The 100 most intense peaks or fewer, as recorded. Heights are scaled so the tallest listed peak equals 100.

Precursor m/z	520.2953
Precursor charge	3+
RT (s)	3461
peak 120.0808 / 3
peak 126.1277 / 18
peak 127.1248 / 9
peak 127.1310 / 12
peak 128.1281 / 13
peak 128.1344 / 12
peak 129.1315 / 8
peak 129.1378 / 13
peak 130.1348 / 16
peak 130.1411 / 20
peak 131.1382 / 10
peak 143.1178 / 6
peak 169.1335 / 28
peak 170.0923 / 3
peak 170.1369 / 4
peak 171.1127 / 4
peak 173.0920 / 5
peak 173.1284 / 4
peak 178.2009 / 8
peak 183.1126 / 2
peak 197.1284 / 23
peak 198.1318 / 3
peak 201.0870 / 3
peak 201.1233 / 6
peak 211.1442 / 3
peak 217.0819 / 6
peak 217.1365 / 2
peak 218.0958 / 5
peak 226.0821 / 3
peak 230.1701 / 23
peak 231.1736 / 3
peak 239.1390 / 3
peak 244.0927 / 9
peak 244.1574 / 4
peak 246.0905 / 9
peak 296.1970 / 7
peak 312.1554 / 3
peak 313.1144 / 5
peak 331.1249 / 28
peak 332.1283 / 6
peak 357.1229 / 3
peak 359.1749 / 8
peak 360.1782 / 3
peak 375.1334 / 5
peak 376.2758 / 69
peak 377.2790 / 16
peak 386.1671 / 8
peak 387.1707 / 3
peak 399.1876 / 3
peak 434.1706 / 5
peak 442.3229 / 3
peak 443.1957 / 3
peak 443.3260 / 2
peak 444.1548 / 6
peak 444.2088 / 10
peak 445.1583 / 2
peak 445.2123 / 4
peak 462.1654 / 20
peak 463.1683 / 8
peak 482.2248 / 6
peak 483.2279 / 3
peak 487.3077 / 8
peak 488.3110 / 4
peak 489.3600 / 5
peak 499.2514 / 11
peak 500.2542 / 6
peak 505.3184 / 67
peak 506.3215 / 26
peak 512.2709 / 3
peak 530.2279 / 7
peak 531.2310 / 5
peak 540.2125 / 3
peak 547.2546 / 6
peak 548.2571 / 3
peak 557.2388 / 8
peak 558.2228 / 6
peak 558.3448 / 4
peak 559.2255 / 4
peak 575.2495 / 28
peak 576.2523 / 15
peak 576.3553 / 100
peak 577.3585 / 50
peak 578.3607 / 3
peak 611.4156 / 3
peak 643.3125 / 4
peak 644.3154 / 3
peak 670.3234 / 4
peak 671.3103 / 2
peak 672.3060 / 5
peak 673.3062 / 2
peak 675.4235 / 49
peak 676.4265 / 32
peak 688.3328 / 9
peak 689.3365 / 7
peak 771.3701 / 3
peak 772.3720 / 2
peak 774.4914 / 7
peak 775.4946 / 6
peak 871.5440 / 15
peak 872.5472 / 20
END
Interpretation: ISENMIPVVAEK[+229.1629] - 99%
Formula: C66[13C]4H120N15[15N]O21S | Monoisotopic mass: 1557.8639 Da | Bond coverage: 9 of 11 | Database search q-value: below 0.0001 | Species: Mus musculus | Order not shown by the fragments: I1-S2, E3-N4
Marked peaks: 126.1277 [tag reporter] | 127.1248 [tag reporter] | 127.1310 [tag reporter] | 128.1281 [tag reporter] | 128.1344 [tag reporter] | 129.1315 [tag reporter] | 129.1378 [tag reporter] | 130.1348 [tag reporter] | 130.1411 [tag reporter] | 131.1382 [tag reporter] | 143.1178 [int(VA-CO)] | 169.1335 [int(PV-CO)] | 170.1369 [int(PV-CO) isotope] | 171.1127 [int(VA)] | 173.0920 [int(AE-CO)] | 173.1284 [a2] | 183.1126 [b2-H2O] | 197.1284 [int(PV)] | 198.1318 [int(PV) isotope] | 201.0870 [int(AE)] | 201.1233 [b2] | 211.1442 [int(IP)] | 217.0819 [int(SE)] | 218.0958 [int(NM-CO)] | 226.0821 [int(EN-H2O)] | 230.1701 [tag ion] | 231.1736 [tag ion isotope] | 244.0927 [int(EN)] | 244.1574 [y2-H2O++] | 246.0905 [int(NM)] | 296.1970 [int(PVV)] | 312.1554 [b3-H2O] | 313.1144 [int(SEN-H2O)] | 331.1249 [int(SEN)] | 332.1283 [int(SEN) isotope] | 357.1229 [int(ENM-H2O)] | 359.1749 [int(NMI)] | 360.1782 [int(NMI) isotope] | 375.1334 [int(ENM)] | 376.2758 [y1] | 377.2790 [y1 isotope] | 444.2088 [b4] | 445.2123 [b4 isotope] | 462.1654 [int(SENM)] | 463.1683 [int(SENM) isotope] | 487.3077 [y2-H2O] | 488.3110 [y2-H2O isotope] | 505.3184 [y2] | 506.3215 [y2 isotope] | 547.2546 [a5] | 548.2571 [a5 isotope] | 557.2388 [b5-H2O] | 558.2228 [b5-NH3] | 558.3448 [y3-H2O] | 559.2255 [b5-NH3 isotope] | 575.2495 [b5] | 576.2523 [b5 isotope] | 576.3553 [y3] | 577.3585 [y3 isotope] | 578.3607 [y3 2nd isotope] | 670.3234 [b6-H2O] | 671.3103 [b6-NH3] | 675.4235 [y4] | 676.4265 [y4 isotope] | 688.3328 [b6] | 689.3365 [b6 isotope] | 774.4914 [y5] | 775.4946 [y5 isotope] | 871.5440 [y6]

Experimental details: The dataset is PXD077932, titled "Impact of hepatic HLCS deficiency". Material from Mus musculus was analysed. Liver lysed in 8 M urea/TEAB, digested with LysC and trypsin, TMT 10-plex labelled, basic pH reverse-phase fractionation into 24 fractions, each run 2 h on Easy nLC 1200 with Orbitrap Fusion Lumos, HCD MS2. The proteins had been digested by trypsin. Run on Orbitrap Fusion Lumos, fragmented with HCD.